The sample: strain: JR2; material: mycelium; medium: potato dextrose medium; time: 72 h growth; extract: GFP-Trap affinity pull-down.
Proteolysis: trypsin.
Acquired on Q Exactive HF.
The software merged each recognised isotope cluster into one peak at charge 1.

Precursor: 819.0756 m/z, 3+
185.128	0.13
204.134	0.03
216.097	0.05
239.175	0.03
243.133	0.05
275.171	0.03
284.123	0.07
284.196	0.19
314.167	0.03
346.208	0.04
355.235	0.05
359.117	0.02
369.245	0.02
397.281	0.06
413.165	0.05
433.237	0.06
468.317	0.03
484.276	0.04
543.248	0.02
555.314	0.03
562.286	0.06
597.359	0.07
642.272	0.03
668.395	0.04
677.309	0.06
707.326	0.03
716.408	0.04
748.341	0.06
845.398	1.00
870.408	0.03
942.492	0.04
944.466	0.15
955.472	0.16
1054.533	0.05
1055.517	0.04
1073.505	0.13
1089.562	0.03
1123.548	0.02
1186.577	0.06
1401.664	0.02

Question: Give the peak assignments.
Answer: y2 (204.134); y3 (275.171); y4 (346.208); y5 (433.237); y6 (562.286); y7 (677.309); y8 (748.341); y9 (845.398); y10 (944.466); y11 (1073.505); b2 (185.128); b3 (284.196); b4 (397.281); b5 (468.317); b6 (597.359); b7 (668.395); b10 (955.472); b11 (1054.533); internal SQ (216.097); internal LE (243.133); internal PAD (284.123); internal LAE (314.167); internal AVLA (355.235); internal AGDD (359.117); internal PADE (413.165)

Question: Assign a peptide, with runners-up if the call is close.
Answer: IAVLAEAGDDVSQLEVPADESAAGK
Confidence: 99%